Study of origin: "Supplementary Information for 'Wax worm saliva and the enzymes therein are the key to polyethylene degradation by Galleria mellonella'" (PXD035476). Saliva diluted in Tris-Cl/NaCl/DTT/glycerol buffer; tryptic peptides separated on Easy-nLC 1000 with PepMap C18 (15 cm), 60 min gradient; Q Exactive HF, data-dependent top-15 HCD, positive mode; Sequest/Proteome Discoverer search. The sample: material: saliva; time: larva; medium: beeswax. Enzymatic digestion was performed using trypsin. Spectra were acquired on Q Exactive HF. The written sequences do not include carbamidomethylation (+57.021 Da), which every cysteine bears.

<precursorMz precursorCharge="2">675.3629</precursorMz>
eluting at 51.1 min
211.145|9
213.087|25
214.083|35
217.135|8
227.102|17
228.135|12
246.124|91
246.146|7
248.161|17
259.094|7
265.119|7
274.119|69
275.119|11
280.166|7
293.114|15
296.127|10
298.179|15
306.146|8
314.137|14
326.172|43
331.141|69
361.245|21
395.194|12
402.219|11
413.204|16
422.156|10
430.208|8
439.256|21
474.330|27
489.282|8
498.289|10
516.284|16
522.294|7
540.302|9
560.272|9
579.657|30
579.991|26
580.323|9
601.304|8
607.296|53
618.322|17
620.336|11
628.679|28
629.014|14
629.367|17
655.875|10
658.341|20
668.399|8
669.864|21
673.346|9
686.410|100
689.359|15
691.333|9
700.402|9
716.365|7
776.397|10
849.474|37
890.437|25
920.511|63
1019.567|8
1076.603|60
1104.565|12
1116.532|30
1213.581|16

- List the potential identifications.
  SWGVAYPDILTK (near certain, 99%)

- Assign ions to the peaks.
  PD internal (213.087), GVA internal (228.135), a2 (246.124), y2 (248.161), b2 (274.119), PDI internal (326.172), b3 (331.141), y3 (361.245), b4 (430.208), PDIL internal (439.256), y4 (474.330), PDILT internal (540.302), y6-H2O (668.399), y6 (686.410), y7 (849.474), y8 (920.511), y10 (1076.603)
Another precursor seems to contribute: IAPISFALPPENSAETVNR, charge 3, m/z 676.03; its peaks: y4 (489.282), y5 (618.322), b6 (629.367), y6 (689.359), b7 (700.402), y8 (890.437), y10 (1116.532), y11 (1213.581)